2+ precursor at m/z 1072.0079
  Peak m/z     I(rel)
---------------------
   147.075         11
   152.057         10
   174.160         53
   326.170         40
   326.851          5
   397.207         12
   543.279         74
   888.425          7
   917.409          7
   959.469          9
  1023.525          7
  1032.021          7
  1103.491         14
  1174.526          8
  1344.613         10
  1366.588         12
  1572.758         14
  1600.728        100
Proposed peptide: VDRC(+57.02)DSALGEAGLGAQPIDAQ
Conf.: 90%
Competing matches: none found
PTMs: carbamidomethylation on C4; Chemical formula: C87H143N27O34S; Monoisotopic mass: 2142.0011 Da; Protein match: CSD domain-containing protein (cey-2, P91306); Termini: one end was not made by the enzyme
Peak labels:
147.075	y1+
326.170	int(PID)
397.207	int(PIDA)
543.279	y5+
917.409	b8+
1174.526	b11+
1344.613	b13+
1600.728	b16+

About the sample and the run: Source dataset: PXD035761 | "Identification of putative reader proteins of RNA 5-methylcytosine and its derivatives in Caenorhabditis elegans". Sample from Caenorhabditis elegans. Protease used: trypsin. MS used: Q Exactive. The software merged each recognised isotope cluster into one peak at charge 1.